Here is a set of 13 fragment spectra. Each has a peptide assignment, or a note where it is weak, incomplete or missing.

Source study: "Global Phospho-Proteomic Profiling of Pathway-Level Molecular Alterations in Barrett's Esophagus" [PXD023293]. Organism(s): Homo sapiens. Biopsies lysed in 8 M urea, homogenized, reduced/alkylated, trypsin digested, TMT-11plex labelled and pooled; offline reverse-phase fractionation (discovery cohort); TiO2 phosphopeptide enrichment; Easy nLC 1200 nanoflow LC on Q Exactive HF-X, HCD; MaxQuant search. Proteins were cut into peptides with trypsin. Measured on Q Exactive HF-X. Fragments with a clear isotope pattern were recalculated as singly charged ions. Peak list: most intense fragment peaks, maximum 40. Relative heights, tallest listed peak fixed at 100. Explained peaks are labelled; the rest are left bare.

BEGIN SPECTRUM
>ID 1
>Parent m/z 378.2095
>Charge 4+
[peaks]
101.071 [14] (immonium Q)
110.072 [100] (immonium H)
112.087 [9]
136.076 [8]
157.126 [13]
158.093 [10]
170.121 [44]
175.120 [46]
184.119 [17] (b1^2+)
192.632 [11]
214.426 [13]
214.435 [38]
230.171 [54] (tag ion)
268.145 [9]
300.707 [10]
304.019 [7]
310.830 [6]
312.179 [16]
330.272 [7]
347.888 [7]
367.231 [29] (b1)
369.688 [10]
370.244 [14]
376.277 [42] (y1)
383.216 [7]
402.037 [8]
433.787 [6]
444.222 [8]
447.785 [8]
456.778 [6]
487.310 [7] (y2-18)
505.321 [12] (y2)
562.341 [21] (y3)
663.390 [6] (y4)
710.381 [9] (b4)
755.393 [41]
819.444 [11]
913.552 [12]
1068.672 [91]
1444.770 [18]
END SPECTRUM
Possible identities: {"[TMT6plex]-HQNTHTGEK[TMT6plex]": 0.99}
Matched intensity: 39%

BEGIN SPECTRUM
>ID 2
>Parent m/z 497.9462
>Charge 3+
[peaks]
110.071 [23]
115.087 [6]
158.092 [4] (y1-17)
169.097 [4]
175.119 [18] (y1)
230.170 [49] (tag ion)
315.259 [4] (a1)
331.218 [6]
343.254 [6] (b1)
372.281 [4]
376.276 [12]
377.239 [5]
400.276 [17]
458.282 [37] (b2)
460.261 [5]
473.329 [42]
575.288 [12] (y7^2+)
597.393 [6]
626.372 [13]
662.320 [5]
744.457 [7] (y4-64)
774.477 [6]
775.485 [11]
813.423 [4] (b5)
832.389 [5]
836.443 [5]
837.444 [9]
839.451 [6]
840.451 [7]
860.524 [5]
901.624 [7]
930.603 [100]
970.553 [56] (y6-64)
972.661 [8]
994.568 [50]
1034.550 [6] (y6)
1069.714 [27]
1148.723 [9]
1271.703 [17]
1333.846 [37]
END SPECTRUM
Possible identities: {"[TMT6plex]-LDPEEM[Oxidation]K[TMT6plex]R": 0.90}
Matched intensity: 31%
Source protein: Mitochondrial import receptor subunit TOM5 homolog (TOMM5, Q8N4H5)

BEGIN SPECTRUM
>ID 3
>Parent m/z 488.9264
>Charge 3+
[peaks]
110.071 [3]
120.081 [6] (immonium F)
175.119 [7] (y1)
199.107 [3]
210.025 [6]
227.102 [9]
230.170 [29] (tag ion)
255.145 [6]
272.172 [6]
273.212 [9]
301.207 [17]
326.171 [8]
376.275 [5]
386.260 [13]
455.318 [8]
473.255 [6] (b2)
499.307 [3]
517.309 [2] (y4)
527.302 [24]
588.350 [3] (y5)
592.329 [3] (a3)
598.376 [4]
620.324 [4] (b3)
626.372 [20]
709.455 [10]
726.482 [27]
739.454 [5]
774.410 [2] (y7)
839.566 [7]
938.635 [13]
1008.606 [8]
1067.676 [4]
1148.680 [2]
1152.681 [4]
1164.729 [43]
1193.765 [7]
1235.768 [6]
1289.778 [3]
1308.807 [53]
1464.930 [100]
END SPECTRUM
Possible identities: {"[TMT6plex]-ENFAGEATLQR": 0.90}
Matched intensity: 13%
Source protein: Apolipoprotein B-100 (APOB, P04114)

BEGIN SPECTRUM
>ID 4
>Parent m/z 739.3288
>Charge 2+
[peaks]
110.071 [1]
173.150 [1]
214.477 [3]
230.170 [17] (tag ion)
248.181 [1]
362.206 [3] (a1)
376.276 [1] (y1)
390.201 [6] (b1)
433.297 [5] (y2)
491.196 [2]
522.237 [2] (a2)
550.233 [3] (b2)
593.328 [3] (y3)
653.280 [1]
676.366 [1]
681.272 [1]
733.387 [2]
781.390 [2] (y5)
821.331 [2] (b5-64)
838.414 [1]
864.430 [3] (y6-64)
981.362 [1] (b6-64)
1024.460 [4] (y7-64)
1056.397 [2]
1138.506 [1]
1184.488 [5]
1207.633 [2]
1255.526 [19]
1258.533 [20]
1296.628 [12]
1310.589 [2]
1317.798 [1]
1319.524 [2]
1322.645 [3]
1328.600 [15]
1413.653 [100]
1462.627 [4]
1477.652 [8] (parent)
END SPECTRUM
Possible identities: {"[TMT6plex]-C[Carbamidomethyl]C[Carbamidomethyl]M[Oxidation]GMC[Carbamidomethyl]GK[TMT6plex]": 0.45, "[TMT6plex]-C[Carbamidomethyl]C[Carbamidomethyl]MGM[Oxidation]C[Carbamidomethyl]GK[TMT6plex]": 0.45}
Positional isomers that this scan does not fully resolve.
Source protein: Antileukoproteinase (SLPI, P03973)

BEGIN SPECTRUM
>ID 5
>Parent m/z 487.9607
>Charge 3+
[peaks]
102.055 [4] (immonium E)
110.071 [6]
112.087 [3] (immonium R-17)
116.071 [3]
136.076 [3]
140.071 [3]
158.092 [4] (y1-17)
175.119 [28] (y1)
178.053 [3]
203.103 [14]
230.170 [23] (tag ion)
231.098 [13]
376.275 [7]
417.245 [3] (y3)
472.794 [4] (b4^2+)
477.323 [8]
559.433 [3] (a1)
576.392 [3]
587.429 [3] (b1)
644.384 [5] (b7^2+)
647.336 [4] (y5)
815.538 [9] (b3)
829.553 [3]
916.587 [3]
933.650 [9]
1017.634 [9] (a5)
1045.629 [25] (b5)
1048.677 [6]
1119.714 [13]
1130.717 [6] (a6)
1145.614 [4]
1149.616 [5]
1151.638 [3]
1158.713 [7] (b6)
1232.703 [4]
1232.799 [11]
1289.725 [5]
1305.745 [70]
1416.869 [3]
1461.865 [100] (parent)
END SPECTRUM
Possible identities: {"[TMT6plex]-K[TMT6plex]IDETLER": 0.99}
Matched intensity: 54%
Source protein: Dystrophin (DMD, P11532)

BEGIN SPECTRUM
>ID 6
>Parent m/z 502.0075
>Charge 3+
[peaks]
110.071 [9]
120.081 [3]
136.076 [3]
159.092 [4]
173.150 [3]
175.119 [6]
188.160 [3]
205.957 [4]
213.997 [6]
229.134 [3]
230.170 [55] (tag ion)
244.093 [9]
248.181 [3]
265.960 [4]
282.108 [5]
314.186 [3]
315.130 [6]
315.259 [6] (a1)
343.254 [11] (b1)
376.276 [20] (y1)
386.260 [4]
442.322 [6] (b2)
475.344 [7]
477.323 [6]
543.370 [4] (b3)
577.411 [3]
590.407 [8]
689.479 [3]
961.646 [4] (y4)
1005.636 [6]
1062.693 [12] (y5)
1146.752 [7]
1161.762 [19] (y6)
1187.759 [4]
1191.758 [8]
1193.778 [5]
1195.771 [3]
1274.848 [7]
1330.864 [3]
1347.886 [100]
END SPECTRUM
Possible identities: {"[TMT6plex]-IVTVEK[TMT6plex]K[TMT6plex]": 0.95}
Matched intensity: 36%
Source protein: Coiled-coil domain-containing protein 25 (CCDC25, Q86WR0)

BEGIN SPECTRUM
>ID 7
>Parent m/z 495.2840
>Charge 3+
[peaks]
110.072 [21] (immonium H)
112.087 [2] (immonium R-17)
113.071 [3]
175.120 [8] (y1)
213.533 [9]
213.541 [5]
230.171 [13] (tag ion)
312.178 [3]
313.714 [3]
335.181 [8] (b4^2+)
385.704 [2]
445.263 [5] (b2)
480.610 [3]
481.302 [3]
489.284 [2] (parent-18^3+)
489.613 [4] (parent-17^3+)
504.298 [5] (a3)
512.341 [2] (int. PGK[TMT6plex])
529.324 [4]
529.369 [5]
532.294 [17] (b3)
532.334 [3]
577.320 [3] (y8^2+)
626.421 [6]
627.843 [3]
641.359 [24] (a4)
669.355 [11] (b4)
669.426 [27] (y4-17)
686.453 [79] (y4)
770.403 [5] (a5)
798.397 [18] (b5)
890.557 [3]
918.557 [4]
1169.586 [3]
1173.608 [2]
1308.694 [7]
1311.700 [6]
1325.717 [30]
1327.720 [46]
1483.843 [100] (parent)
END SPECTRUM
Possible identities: {"[TMT6plex]-TNSHEPGK[TMT6plex]R": 0.99}
Matched intensity: 70%
Source protein: E3 ubiquitin-protein ligase makorin-2 (MKRN2, Q9H000)

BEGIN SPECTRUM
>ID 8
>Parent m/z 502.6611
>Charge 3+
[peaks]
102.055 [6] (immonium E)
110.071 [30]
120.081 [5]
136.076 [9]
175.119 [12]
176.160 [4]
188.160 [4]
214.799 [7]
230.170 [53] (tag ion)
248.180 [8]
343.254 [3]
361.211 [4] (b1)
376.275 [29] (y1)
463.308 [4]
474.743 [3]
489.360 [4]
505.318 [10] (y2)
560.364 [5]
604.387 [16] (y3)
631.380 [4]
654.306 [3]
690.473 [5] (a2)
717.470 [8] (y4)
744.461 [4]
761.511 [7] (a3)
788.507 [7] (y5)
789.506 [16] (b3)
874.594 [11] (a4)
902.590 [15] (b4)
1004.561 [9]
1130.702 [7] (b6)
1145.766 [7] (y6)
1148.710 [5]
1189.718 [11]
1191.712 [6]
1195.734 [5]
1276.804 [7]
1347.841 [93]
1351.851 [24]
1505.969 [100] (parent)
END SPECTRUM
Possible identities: {"[TMT6plex]-MK[TMT6plex]AIVEK[TMT6plex]": 0.99}
Matched intensity: 53%
Source protein: X-ray repair cross-complementing protein 6 (XRCC6, P12956)

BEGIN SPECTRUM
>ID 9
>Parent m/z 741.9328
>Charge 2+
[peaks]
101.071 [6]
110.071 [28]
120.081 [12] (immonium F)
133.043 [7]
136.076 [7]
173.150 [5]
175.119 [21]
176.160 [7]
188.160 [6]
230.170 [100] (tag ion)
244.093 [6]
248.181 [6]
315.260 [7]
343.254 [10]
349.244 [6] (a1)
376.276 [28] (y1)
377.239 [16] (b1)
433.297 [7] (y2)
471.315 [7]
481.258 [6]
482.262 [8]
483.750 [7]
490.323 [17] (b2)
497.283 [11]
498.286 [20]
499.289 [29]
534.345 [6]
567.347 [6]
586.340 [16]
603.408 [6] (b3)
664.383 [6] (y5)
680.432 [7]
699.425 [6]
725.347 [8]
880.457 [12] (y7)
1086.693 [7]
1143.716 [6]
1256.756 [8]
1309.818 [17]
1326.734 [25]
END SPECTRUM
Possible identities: {"[TMT6plex]-FLLSESGSGK[TMT6plex]": 0.99}
Matched intensity: 40%
Source protein: Hexokinase-1 (HK1, P19367)

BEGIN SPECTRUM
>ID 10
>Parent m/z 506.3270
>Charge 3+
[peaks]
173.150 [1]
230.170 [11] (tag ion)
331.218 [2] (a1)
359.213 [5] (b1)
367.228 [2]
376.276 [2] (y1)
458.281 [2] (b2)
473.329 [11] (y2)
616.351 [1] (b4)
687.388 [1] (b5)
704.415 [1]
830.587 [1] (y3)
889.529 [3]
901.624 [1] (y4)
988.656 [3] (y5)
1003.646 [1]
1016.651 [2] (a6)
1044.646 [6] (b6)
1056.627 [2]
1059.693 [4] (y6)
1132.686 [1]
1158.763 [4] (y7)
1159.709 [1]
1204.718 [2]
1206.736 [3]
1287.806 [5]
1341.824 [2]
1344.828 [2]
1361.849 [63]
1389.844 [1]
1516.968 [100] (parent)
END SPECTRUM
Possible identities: {"[TMT6plex]-EVASAK[TMT6plex]PK[TMT6plex]": 0.99}
Matched intensity: 64%
Source protein: Deoxynucleoside triphosphate triphosphohydrolase SAMHD1 (SAMHD1, Q9Y3Z3)

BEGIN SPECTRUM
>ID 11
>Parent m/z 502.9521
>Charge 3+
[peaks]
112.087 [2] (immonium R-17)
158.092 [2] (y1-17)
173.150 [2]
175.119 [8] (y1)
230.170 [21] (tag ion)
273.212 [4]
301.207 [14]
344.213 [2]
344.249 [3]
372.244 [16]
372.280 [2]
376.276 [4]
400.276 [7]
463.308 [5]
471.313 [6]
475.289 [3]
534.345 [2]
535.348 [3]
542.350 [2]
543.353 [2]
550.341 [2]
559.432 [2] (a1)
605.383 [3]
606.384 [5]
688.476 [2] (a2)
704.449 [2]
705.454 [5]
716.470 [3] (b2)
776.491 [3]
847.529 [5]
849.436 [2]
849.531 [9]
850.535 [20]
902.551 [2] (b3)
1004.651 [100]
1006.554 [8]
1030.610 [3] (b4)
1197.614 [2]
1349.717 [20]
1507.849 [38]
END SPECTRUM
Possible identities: {"[TMT6plex]-K[TMT6plex]EWQSSQR": 0.90}
Matched intensity: 13%
Source protein: Early endosome antigen 1 (EEA1, Q15075)

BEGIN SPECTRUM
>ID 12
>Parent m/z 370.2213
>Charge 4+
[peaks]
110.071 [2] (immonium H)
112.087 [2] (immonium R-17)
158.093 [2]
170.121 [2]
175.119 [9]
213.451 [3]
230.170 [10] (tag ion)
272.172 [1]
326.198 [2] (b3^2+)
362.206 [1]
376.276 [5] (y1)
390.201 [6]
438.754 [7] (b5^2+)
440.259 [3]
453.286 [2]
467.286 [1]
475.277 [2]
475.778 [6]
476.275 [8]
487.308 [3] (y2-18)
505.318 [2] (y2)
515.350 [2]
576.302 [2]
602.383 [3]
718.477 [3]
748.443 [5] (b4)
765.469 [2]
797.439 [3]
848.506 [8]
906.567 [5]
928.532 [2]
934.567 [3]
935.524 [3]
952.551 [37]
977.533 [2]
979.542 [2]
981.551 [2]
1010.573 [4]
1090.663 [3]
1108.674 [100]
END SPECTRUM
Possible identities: {"[TMT6plex]-HQRPQPEK[TMT6plex]": 0.90}
Matched intensity: 14%
Source protein: Pre-mRNA-splicing factor SLU7 (SLU7, O95391)

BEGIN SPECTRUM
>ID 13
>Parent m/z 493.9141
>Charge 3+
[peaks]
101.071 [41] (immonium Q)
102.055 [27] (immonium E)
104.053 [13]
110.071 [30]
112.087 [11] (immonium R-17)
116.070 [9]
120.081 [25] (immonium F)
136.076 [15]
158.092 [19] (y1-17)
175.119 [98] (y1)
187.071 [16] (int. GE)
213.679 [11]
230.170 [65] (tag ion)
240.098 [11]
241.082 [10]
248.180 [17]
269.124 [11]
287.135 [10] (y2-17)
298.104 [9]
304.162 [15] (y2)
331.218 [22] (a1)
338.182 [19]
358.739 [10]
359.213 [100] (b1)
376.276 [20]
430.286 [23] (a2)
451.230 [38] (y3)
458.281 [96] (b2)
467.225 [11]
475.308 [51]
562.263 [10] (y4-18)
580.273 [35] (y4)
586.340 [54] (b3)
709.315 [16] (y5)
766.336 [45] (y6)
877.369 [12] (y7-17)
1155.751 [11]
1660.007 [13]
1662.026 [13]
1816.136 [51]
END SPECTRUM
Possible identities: {"[TMT6plex]-EVQQGEEFER": 0.99}
Matched intensity: 70%
Source protein: Adenylate kinase isoenzyme 1 (AK1, P00568)